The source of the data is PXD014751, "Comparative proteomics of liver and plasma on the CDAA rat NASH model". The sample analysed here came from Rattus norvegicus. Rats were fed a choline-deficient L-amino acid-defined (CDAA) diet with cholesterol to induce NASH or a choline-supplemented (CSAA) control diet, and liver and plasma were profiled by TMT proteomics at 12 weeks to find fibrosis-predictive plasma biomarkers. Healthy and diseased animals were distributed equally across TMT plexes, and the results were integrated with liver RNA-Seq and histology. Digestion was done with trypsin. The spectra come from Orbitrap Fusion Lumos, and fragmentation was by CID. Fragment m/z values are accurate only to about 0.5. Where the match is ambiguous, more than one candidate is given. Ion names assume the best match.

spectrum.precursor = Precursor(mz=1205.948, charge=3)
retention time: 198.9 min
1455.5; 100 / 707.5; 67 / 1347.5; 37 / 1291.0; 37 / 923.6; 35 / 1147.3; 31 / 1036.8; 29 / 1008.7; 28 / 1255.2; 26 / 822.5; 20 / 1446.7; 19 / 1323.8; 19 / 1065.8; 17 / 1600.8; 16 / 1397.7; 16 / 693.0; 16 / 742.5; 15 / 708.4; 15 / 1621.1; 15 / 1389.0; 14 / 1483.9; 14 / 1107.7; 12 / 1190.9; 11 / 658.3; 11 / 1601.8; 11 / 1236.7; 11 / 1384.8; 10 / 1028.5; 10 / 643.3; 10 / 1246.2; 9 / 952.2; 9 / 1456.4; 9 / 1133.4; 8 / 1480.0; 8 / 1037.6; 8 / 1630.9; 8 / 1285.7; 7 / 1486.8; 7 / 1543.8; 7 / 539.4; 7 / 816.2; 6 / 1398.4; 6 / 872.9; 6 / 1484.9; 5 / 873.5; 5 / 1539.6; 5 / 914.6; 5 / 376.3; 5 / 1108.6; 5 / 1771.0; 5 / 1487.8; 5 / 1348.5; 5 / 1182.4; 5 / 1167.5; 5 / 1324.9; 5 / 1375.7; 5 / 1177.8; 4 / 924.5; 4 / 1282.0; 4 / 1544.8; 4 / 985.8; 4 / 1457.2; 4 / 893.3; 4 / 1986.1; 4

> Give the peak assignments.
376.3 y1; 539.4 y2; 643.3 b11²⁺; 658.3 b4; 693.0 b12²⁺; 707.5 y4; 708.4 y4+i; 742.5 b13²⁺; 816.2 b14²⁺; 822.5 y5; 872.9 b15²⁺; 914.6 b16-H2O²⁺; 923.6 y6 or b16²⁺; 952.2 b17²⁺; 1008.7 b18²⁺; 1028.5 b8; 1036.8 y7; 1065.8 b20²⁺; 1107.7 y8; 1108.6 y8+i; 1147.3 b21²⁺; 1190.9 b22²⁺; 1236.7 y9; 1246.2 b23-H2O²⁺; 1255.2 b23²⁺; 1285.7 b11; 1291.0 b24²⁺; 1323.8 y10; 1324.9 y10+i; 1347.5 b25²⁺; 1384.8 b12; 1389.0 b26-H2O²⁺; 1397.7 b26²⁺; 1455.5 b27²⁺; 1480.0 y27²⁺; 1483.9 b13; 1484.9 b13+i; 1486.8 y11; 1487.8 y11+i; 1543.8 y12; 1544.8 y12+i; 1600.8 y13; 1601.8 y13+i; 1621.1 b30²⁺; 1630.9 b14; 1771.0 y15; 1986.1 y17

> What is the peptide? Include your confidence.
(+229.16)-SFGHPSSVAGEVVFNTGLGGYSEALTDPAYK(+229.16)
Confidence in the match: 99%
Could also be: none

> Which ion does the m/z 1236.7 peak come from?
The ion y9 accounts for m/z 1236.7: the last 9 residues (EALTDPAYK), charge 1+.

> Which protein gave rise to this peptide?
Carbamoyl-phosphate synthase [ammonia], mitochondrial (Cps1, P07756), residues 60 to 90.

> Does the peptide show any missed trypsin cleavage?
Zero missed sites.

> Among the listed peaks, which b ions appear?
b4, b8, b11, b12, b13, b14, b15, b17, b18, b20, b21, b22, b23, b24, b25, b26, b27 and b30.